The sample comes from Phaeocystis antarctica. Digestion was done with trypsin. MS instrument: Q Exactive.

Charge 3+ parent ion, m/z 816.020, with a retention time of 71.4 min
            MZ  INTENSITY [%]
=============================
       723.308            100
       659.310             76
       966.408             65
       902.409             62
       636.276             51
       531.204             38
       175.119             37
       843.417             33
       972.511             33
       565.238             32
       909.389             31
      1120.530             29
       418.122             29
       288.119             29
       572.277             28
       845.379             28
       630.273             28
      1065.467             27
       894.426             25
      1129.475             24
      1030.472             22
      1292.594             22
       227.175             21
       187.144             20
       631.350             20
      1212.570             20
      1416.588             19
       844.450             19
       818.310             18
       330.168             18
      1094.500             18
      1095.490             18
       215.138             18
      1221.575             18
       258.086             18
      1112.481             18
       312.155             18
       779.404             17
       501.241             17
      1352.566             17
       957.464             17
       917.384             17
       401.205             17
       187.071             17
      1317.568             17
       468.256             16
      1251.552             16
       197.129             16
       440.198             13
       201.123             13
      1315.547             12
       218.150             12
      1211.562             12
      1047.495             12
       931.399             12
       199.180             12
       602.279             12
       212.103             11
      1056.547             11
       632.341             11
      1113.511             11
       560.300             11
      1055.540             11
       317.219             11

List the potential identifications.
LTDAPC[Carbamidomethyl]C[Carbamidomethyl]LVTGEYGWSANM[Oxidation]ER
ID confidence: very high, 99%

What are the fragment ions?
y1 175.119; y4 565.238; y5 636.276; y6 723.308; y7 909.389; y8 966.408; y9 1129.475; y11 1315.547; y12 1416.588; b2 215.138; b3 330.168; b4 401.205; b7 818.310; b8 931.399; b9 1030.472; b12 1317.568; y4-64 501.241; y5-64 572.277; y6-64 659.310; y8-64 902.409; y9-64 1065.467; b2-18 197.129; b3-18 312.155; b10-18 1113.511; a2 187.144; internal TDA 288.119; internal PC[Carbamidomethyl]C[Carbamidomethyl] 418.122; internal PC[Carbamidomethyl]C[Carbamidomethyl]L 531.204; internal PC[Carbamidomethyl]C[Carbamidomethyl]LV 630.273
Likely also present: KGPNAPDVDMSVLM[Oxidation]GANVANEVAK, 3+, precursor 815.07. Ions: y2 218.150; y3 317.219; b5 468.256; y5 560.300; b8 779.404; y8 844.450; b9 894.426; y10 972.511